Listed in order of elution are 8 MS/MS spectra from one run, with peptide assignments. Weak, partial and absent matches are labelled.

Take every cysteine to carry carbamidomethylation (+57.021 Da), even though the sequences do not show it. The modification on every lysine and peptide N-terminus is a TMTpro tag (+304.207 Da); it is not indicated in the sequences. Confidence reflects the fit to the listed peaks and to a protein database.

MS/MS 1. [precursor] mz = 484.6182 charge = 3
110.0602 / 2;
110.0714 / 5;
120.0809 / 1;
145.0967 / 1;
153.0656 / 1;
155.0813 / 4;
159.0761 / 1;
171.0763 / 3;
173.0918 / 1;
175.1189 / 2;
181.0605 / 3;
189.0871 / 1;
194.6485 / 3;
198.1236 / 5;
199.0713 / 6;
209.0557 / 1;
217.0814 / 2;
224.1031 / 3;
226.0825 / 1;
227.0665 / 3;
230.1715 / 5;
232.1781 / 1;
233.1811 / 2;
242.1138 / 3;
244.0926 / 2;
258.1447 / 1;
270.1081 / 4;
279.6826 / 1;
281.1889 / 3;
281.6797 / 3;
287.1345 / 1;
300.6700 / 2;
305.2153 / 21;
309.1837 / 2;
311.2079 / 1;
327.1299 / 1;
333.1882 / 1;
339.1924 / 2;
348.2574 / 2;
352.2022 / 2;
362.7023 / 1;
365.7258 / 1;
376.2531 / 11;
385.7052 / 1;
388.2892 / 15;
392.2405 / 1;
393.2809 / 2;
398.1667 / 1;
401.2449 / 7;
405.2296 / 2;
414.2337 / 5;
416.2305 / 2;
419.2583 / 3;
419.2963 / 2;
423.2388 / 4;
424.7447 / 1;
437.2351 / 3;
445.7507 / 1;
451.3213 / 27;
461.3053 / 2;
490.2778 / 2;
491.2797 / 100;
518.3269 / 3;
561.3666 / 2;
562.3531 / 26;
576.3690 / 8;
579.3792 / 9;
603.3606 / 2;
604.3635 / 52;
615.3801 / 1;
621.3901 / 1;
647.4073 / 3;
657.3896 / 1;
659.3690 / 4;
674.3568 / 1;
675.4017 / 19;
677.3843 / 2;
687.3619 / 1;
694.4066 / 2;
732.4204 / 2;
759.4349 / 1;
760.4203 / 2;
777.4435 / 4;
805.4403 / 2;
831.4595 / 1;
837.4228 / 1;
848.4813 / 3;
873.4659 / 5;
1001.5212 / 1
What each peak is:
451.3213 y1 +K
579.3792 y2 +Q
694.4066 y3 +D
777.4435 y4 +T(-h2o)
848.4813 y5 +A
424.7447 y5^2
376.2531 b1 +A
491.2797 b2 +D
604.3635 b3 +L
675.4017 b4 +A
873.4659 b6 +T(-h2o)D
1001.5212 b7 +Q
561.3666 y2-18
562.3531 y2-17
281.6797 y2-17^2
677.3843 y3-17
339.1924 y3-17^2
759.4349 y4-18
760.4203 y4-17
831.4595 y5-17
416.2305 y5-17^2
657.3896 b4-18
348.2574 a1
576.3690 a3
647.4073 a4
155.0813 int. AT(-h2o)
171.0763 int. T(-h2o)D-28
181.0605 int. T(-h2o)D-18
199.0713 int. T(-h2o)D
244.0926 int. DQ
270.1081 int. AT(-h2o)D
327.1299 int. T(-h2o)DQ
398.1667 int. AT(-h2o)DQ
305.2153 whole tag
First choice: ADLAT(-h2o)DQK
Certainty: 0.85
Other candidates: ADLATD(-h2o)QK, probability 0.05
Localization is not certain.
Mass error: +3.5 ppm; Cleavages seen: 7 of 7; From protein: Bystin (BYSL, Q13895); Residues: 391-398; Measured neutral mass: 1450.833 Da

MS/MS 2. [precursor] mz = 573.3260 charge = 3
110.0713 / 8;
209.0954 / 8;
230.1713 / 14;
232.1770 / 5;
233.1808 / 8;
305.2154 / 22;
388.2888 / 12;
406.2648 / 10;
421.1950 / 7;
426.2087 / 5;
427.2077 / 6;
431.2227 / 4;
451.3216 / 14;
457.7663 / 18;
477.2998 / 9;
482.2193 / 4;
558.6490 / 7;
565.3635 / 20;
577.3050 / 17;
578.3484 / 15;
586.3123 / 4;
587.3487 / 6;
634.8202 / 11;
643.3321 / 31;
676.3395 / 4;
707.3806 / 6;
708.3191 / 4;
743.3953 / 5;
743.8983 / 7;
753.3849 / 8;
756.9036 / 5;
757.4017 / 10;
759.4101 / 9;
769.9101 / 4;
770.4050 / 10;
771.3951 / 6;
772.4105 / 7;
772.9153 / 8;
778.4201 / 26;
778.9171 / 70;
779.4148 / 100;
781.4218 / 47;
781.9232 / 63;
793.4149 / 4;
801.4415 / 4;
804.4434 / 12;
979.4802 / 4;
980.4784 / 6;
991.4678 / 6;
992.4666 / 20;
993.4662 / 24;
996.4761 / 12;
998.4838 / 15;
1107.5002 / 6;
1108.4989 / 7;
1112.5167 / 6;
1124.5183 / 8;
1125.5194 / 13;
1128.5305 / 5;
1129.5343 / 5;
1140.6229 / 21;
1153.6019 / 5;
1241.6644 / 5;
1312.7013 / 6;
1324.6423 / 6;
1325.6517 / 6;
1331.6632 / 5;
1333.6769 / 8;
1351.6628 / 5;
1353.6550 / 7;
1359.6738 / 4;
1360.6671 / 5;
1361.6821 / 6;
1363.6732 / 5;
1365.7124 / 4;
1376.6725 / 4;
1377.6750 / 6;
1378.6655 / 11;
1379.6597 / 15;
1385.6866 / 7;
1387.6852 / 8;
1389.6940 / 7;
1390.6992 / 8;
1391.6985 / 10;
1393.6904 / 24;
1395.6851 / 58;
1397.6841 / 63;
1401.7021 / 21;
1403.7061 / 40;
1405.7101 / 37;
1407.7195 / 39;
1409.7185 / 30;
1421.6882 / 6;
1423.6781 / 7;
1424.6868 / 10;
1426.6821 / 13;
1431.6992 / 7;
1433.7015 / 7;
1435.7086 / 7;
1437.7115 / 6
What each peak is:
451.3216 y1 +K
565.3635 y2 +N
801.4415 y4 +VD(na)
457.7663 y5^2 +I
1140.6229 y7 +PE
1241.6644 y8 +T
1312.7013 y9 +A
406.2648 b1 +T
477.2998 b2 +A
578.3484 b3 +T
804.4434 b5 +PE
1153.6019 b8 +IVD(na)
305.2154 whole tag
First choice: TATPEIVDNK and a sodium ion in place of a proton (+21.982 Da), position not fixed by the fragments
Certainty: 0.40
Other candidates: none
Measured neutral mass: 1716.956 Da

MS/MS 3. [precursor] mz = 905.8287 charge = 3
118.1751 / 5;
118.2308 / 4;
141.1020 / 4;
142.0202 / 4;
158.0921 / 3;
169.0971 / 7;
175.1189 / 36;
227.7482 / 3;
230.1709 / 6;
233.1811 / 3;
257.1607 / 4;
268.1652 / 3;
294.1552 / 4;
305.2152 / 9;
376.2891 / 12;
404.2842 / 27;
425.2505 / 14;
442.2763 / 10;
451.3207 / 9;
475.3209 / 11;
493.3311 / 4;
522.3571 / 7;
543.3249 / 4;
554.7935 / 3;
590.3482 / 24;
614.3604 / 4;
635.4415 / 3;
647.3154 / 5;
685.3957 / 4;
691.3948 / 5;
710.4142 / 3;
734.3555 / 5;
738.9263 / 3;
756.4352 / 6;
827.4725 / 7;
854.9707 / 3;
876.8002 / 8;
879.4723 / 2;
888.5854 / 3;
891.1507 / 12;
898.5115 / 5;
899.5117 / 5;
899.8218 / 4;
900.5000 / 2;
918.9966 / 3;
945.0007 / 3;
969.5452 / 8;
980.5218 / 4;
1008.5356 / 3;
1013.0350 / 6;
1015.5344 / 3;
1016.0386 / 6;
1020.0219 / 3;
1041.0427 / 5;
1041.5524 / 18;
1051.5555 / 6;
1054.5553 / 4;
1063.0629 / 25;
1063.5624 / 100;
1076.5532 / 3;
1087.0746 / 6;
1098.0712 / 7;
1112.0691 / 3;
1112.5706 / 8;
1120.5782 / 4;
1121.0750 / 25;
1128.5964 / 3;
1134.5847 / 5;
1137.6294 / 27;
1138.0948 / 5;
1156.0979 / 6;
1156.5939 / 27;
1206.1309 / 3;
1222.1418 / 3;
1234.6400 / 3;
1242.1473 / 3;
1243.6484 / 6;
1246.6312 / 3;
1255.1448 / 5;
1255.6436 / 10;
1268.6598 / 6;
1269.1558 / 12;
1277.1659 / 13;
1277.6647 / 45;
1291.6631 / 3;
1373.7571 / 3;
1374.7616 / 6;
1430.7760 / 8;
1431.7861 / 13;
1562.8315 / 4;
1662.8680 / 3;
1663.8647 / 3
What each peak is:
175.1189 y1 +R
442.2763 y4 +PAV
543.3249 y5 +T
614.3604 y6 +A
685.3957 y7 +A
756.4352 y8 +A
827.4725 y9 +A
898.5115 y10 +A
969.5452 y11 +A
1137.6294 y13 +PA
1121.0750 y23^2
1156.5939 y24^2 +A
404.2842 b1 +V
475.3209 b2 +A
945.0007 b16^2
980.5218 b17^2 +A
1016.0386 b18^2 +A
1051.5555 b19^2 +A
1087.0746 b20^2 +A
158.0921 y1-17
257.1607 y2-17
425.2505 y4-17
1112.0691 y23-18^2
1112.5706 y23-17^2
1128.5964 b21-18^2
376.2891 a1
899.8218 prec-18^3
268.1652 int. PAV
305.2152 whole tag
899.5117 y10 M+1
First choice: VANTSTQTM(ox)GPR(me)PAAAAAAATPAVR
Certainty: 0.30
Other candidates: none
Measured neutral mass: 2714.464 Da

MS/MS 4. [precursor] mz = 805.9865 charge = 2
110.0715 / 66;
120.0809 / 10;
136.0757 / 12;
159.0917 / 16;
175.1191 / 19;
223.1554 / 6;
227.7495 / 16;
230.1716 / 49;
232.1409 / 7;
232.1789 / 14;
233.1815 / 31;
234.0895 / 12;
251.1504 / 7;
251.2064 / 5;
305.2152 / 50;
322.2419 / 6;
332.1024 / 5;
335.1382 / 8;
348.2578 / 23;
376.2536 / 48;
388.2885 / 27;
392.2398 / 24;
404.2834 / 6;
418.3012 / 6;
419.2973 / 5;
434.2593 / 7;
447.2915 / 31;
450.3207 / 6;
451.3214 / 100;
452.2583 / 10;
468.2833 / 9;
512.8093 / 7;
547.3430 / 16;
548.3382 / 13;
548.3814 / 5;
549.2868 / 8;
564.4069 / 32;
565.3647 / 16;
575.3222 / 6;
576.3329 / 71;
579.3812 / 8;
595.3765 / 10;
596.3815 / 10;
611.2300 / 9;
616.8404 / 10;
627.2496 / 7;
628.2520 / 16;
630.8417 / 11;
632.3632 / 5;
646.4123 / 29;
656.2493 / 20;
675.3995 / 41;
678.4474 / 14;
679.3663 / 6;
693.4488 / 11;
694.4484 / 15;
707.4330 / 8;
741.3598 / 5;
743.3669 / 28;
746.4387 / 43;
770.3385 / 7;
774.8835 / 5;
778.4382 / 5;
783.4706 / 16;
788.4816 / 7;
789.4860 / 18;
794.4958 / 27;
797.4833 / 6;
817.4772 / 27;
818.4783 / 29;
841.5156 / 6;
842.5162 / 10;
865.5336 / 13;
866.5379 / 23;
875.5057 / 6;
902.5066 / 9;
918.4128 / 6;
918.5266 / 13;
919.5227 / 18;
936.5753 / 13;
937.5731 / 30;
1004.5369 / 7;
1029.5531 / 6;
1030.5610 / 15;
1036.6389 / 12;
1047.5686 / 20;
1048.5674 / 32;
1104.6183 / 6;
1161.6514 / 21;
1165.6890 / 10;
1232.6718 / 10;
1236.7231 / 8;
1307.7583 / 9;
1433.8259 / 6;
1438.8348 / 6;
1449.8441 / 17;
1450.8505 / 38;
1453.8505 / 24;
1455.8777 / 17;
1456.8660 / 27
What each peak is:
451.3214 y1 +K
564.4069 y2 +I
693.4488 y3 +E
794.4958 y4 +T
865.5336 y5 +A
936.5753 y6 +A
376.2536 b1 +A
447.2915 b2 +A
576.3329 b3 +E
675.3995 b4 +V
746.4387 b5 +A
817.4772 b6 +A
918.5266 b7 +T
1047.5686 b8 +E
1029.5531 b8-18
348.2578 a1
419.2973 a2
548.3382 a3
789.4860 a6
305.2152 whole tag
First choice: AAEVAATEIK
Certainty: 0.99
Other candidates: none
Mass error: +3.0 ppm; Cleavages seen: 9 of 9; From protein: Heterogeneous nuclear ribonucleoprotein M (HNRNPM, P52272); Residues: 8-17; Measured neutral mass: 1609.958 Da

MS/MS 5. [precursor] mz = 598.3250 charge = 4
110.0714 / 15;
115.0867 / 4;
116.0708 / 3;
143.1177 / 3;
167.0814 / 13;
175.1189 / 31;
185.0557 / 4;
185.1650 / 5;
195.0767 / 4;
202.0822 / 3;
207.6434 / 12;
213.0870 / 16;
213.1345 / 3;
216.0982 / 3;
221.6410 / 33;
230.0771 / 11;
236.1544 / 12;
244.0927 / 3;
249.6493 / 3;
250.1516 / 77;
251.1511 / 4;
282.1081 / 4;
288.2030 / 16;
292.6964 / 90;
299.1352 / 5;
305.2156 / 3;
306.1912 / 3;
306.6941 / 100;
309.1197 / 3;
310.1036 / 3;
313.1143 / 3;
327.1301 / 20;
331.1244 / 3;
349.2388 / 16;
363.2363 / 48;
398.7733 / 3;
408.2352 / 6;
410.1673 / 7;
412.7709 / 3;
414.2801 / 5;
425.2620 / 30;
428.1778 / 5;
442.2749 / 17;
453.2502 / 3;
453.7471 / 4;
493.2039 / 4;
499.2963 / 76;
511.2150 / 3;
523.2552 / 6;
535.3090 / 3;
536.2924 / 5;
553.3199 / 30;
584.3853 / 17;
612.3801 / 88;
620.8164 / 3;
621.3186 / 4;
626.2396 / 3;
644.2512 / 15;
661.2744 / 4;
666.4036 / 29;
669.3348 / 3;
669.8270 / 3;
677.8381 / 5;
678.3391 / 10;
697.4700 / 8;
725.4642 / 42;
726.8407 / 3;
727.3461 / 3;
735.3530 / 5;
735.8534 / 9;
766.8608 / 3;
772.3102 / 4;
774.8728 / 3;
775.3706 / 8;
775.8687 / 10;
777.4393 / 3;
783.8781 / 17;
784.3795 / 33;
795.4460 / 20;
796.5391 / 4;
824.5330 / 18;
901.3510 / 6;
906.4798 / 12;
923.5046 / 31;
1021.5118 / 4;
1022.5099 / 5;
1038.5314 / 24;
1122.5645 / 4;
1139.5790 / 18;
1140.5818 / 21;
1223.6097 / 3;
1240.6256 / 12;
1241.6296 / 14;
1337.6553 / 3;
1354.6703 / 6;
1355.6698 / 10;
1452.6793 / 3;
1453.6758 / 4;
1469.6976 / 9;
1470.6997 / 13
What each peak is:
175.1189 y1 +R
288.2030 y2 +I
425.2620 y3 +H
213.1345 y3^2
553.3199 y4 +Q
666.4036 y5 +L
795.4460 y6 +E
923.5046 y7 +Q
1038.5314 y8 +D
1139.5790 y9 +T
1240.6256 y10 +T
620.8164 y10^2
1354.6703 y11 +N
677.8381 y11^2
1469.6976 y12 +N(deam)
735.3530 y12^2
783.8781 y13^2 +P
442.2749 b1 +H
221.6410 b1^2
499.2963 b2 +G
250.1516 b2^2
612.3801 b3 +L
306.6941 b3^2
725.4642 b4 +L
363.2363 b4^2
824.5330 b5 +V
412.7709 b5^2
408.2352 y3-17
535.3090 y4-18
536.2924 y4-17
777.4393 y6-18
906.4798 y7-17
453.2502 y7-18^2
453.7471 y7-17^2
1021.5118 y8-17
1223.6097 y10-17
1337.6553 y11-17
1452.6793 y12-17
726.8407 y12-17^2
774.8728 y13-18^2
775.3706 y13-17^2
414.2801 a1
584.3853 a3
697.4700 a4
796.5391 a5
202.0822 int. N(deam)N-28
213.0870 int. PN(deam)
216.0982 int. NT
230.0771 int. N(deam)N
244.0927 int. DQ
251.1511 int. HI
313.1143 int. N(deam)NT-18
327.1301 int. PN(deam)N
331.1244 int. N(deam)NT
428.1778 int. PN(deam)NT
644.2512 int. PN(deam)NTTD
110.0714 Imm-H
305.2156 whole tag
621.3186 y10^2 M+1
727.3461 y12-17^2 M+1
775.8687 y13-17^2 M+1
1022.5099 y8-17 M+1
1140.5818 y9 M+1
1241.6296 y10 M+1
1355.6698 y11 M+1
1453.6758 y12-17 M+1
1470.6997 y12 M+1
First choice: HGLLVPN(deam)NTTDQELQHIR
Certainty: 0.95
Other candidates: HGLLVPNN(deam)TTDQELQHIR, probability 0.05
Localization is not certain.
Mass error: +1.4 ppm; Cleavages seen: 17 of 17; From protein: Eukaryotic translation initiation factor 6 (EIF6, P56537); Residues: 68-85; Measured neutral mass: 2389.271 Da

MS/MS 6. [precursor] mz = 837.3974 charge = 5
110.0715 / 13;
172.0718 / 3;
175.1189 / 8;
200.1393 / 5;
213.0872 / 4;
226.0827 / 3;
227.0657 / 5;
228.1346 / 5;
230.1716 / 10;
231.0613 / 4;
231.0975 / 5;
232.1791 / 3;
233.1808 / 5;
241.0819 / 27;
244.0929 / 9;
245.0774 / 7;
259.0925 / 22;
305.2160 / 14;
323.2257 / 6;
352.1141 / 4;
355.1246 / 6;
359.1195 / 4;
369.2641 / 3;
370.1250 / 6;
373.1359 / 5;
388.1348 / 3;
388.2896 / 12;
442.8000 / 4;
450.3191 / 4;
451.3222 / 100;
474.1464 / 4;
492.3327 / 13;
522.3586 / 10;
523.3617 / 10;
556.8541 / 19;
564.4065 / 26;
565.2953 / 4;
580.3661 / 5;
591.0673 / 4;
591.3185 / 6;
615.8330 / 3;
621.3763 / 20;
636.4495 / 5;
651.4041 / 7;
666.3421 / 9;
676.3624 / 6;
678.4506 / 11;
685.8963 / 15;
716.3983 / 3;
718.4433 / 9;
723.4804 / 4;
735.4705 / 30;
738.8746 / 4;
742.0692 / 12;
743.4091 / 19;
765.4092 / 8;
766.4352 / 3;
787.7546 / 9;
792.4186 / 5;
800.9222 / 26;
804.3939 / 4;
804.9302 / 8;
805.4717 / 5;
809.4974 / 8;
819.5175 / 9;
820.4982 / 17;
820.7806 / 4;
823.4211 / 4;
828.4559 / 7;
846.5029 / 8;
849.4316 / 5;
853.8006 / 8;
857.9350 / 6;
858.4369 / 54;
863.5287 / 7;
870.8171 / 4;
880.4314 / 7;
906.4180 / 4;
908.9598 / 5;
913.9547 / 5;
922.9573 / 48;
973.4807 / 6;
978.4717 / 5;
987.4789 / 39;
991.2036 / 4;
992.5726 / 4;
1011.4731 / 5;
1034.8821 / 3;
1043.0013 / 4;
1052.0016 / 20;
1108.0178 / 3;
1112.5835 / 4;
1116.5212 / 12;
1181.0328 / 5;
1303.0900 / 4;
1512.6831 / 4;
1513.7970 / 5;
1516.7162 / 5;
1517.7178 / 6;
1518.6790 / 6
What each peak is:
451.3222 y1 +K
564.4065 y2 +L
678.4506 y3 +N
735.4705 y4 +G
863.5287 y5 +Q
992.5726 y6 +E
369.2641 b1^2 +K
442.8000 b2^2 +F
492.3327 b3^2 +V
556.8541 b4^2 +E
621.3763 b5^2 +E
685.8963 b6^2 +E
743.4091 b7^2 +D
800.9222 b8^2 +D
858.4369 b9^2 +D
922.9573 b10^2 +E
987.4789 b11^2 +E
1052.0016 b12^2 +E
1116.5212 b13^2 +E
718.4433 y4-17
846.5029 y5-17
849.4316 b9-18^2
913.9547 b10-18^2
978.4717 b11-18^2
1043.0013 b12-18^2
1108.0178 b13-17^2
172.0718 int. GN
200.1393 int. NL-28
226.0827 int. EN-18
227.0657 int. ED-18
228.1346 int. NL
231.0613 int. DD
231.0975 int. EE-28
241.0819 int. EE-18
244.0929 int. EN
245.0774 int. ED
259.0925 int. EE
355.1246 int. EEN-18
359.1195 int. DDQ
370.1250 int. EEE-18
373.1359 int. EEN
388.1348 int. EEE
474.1464 int. DDQD
305.2160 whole tag
First choice: KFVEEEDDDEEEEEENLDDQDEQGNLK with an M+1 precursor
Certainty: 0.90
Other candidates: KFVEEEDDDEEEEEEN(deam)LDDQDEQGNLK, probability 0.05
The extra dalton could be deamidation or an isotope peak.
Cleavages seen: 19 of 26; From protein: Transcription elongation factor SPT6 (SUPT6H, Q7KZ85); Residues: 29-55; Measured neutral mass: 4181.951 Da (M+1 peak)

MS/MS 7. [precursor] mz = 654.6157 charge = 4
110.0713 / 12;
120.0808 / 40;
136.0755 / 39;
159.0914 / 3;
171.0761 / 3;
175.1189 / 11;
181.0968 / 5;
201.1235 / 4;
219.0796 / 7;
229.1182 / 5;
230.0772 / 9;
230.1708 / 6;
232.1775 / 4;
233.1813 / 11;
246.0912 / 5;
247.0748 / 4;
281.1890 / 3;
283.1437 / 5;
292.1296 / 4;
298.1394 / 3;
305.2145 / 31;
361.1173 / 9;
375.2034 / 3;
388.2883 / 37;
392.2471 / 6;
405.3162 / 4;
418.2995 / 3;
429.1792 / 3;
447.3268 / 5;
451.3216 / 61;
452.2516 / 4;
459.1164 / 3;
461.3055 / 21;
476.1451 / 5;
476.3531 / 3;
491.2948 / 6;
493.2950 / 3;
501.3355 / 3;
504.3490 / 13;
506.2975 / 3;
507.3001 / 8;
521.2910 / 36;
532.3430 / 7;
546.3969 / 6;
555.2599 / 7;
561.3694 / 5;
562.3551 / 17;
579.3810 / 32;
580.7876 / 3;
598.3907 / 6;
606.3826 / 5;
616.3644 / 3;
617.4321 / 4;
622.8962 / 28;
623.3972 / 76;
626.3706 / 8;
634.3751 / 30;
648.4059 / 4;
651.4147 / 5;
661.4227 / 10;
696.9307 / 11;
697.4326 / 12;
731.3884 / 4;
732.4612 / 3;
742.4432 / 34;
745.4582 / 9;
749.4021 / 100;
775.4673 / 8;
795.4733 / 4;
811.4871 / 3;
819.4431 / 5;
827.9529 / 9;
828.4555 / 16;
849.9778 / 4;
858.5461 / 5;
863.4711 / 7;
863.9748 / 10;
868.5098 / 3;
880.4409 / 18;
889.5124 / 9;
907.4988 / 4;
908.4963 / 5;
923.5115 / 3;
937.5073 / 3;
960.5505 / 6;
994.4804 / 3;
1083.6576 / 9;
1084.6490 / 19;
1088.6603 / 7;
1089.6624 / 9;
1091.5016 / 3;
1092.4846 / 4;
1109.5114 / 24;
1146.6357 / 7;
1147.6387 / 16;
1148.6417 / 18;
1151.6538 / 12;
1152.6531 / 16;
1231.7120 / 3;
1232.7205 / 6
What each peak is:
451.3216 y1 +K
579.3810 y2 +Q
742.4432 y3 +Y
889.5124 y4 +F
960.5505 y5 +A
696.9307 y6^2 +K
392.2471 b1 +S
521.2910 b2 +E
634.3751 b3 +I
749.4021 b4 +D
880.4409 b5 +M
994.4804 b6 +N
1109.5114 b7 +D
827.9529 b9^2 +IK
863.4711 b10^2 +A
561.3694 y2-18
562.3551 y2-17
616.3644 b3-18
731.3884 b4-18
1091.5016 b7-18
1092.4846 b7-17
819.4431 b9-17^2
493.2950 a2
606.3826 a3
201.1235 int. ID-28
219.0796 int. DM-28
229.1182 int. ID
230.0772 int. ND
246.0912 int. MN
247.0748 int. DM
292.1296 int. YQ
361.1173 int. DMN
476.1451 int. DMND
476.3531 int. KA-28
504.3490 int. KA
546.3969 int. IK
617.4321 int. IKA
651.4147 int. KAF
661.4227 int. DIK
732.4612 int. DIKA
775.4673 int. NDIK
120.0808 Imm-F
136.0755 Imm-Y
305.2145 whole tag
697.4326 y6^2 M+1
828.4555 b9^2 M+1
863.9748 b10^2 M+1
First choice: SEIDMNDIKAFYQK with an M+1 precursor
Certainty: 0.99
Other candidates: none
Cleavages seen: 13 of 13; From protein: Annexin A1 (ANXA1, P04083); Residues: 304-317; Measured neutral mass: 2614.434 Da (M+1 peak)

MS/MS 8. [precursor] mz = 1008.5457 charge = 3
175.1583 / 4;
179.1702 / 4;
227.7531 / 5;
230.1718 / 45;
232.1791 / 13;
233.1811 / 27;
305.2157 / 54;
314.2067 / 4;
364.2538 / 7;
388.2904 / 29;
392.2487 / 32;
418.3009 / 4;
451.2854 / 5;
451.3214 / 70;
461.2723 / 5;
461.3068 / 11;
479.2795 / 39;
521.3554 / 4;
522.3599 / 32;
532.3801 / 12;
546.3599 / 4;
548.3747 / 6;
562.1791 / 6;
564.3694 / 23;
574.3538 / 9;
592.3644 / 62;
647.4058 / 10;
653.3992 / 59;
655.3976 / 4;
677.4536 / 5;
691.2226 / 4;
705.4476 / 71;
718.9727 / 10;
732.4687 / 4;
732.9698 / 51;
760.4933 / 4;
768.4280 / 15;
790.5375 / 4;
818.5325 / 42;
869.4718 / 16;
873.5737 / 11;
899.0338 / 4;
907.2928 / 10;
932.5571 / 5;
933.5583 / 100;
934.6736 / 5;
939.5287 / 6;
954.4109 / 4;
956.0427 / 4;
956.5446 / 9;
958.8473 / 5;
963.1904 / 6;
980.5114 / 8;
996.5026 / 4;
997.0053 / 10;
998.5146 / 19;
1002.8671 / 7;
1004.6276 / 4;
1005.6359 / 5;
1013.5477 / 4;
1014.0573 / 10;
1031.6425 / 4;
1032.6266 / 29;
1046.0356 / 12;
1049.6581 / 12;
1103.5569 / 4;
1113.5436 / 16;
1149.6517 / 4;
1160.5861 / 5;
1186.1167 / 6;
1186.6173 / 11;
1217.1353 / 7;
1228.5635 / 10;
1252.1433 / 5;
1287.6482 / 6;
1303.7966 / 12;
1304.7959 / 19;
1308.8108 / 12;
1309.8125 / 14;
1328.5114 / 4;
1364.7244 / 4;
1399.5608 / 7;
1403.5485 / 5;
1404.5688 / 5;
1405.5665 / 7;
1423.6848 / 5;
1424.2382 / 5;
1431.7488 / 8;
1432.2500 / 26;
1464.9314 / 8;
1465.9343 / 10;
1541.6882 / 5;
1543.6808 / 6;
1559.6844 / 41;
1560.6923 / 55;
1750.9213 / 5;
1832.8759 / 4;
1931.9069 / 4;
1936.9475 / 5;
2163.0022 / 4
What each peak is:
451.3214 y1 +K
522.3599 y2 +A
653.3992 y3 +M
768.4280 y4 +D
869.4718 y5 +T
998.5146 y6 +E
1113.5436 y7 +D
1228.5635 y8 +D
1559.6844 y10 +P(ox)W(diox)
996.5026 y11^2 +K
1046.0356 y12^2 +V
1103.5569 y13^2 +D
392.2487 b1 +S
479.2795 b2 +S
592.3644 b3 +I
705.4476 b4 +L
818.5325 b5 +L
933.5583 b6 +D
1032.6266 b7 +V
1464.9314 b8 +K
732.9698 b8^2
956.0427 b11^2 +P(ox)W(diox)D
1013.5477 b12^2 +D
1186.1167 b15^2 +ETD
980.5114 y6-18
1541.6882 y10-18
461.2723 b2-18
574.3538 b3-18
364.2538 a1
451.2854 a2
564.3694 a3
677.4536 a4
790.5375 a5
1004.6276 a7
1002.8671 prec-17^3
314.2067 int. SIL
532.3801 int. VK
546.3599 int. KP(ox)
562.1791 int. P(ox)W(diox)DD
647.4058 int. DVK
691.2226 int. P(ox)W(diox)DDE
760.4933 int. LDVK
305.2157 whole tag
956.5446 b11^2 M+1
1005.6359 a7 M+1
1186.6173 b15^2 M+1
1465.9343 b8 M+1
1560.6923 y10 M+1
First choice: SSILLDVKP(ox)W(diox)DDETDMAK
Certainty: 0.90
Other candidates: none
Mass error: +5.4 ppm; Cleavages seen: 16 of 17; From protein: Elongation factor 1-beta (EEF1B2, P24534); Residues: 140-157; Measured neutral mass: 3022.615 Da

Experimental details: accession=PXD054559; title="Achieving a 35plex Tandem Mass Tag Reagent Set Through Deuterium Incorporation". Sample: Homo sapiens. Recorded for this sample: material: cells. Digested with trypsin. Precursors were fragmented using HCD.